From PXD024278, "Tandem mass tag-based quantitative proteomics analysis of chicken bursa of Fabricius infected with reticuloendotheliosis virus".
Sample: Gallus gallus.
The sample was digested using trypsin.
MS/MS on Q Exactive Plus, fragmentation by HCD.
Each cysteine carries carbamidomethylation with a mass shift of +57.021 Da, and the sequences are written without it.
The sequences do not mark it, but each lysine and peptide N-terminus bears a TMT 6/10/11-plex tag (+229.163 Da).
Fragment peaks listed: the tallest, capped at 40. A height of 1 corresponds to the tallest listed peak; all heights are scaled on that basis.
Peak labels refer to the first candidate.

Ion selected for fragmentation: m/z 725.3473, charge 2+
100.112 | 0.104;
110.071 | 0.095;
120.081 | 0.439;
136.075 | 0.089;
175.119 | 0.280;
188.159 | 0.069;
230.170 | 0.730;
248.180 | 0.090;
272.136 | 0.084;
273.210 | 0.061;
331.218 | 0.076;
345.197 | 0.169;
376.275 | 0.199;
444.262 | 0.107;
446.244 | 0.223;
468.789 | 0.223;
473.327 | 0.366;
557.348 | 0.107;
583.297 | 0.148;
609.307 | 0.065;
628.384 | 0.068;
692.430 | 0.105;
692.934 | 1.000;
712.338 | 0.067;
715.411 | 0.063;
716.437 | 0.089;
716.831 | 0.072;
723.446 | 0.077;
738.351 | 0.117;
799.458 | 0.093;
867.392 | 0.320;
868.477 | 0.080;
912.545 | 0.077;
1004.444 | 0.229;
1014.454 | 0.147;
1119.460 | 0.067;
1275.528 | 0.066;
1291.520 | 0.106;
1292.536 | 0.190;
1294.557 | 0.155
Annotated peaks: {"175.12": "y1 +R", "583.30": "y4 +FFN", "712.34": "y5 +E", "1004.44": "y7 +YE", "1119.46": "y8 +D", "331.22": "b1 +T", "446.24": "b2 +D", "609.31": "b3 +Y", "738.35": "b4 +E", "867.39": "b5 +E", "1014.45": "b6 +F", "272.14": "y2-NH3", "716.83": "parent-NH3^2", "120.08": "Imm-F", "136.08": "Imm-Y", "230.17": "whole tag"}
Peptide: TDYEEFFNR, 99%
Mods: only the fixed ones
Molecular formula: C63[13C]4H93N14[15N]O21
Calculated monoisotopic mass: 1448.6775 Da
Precursor mass error: +1.8 ppm
Intensity explained: 46%
Bond coverage: 7 of 8
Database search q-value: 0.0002
Observed mass: 1448.680 Da
Residues whose order the peaks leave open: F7-N8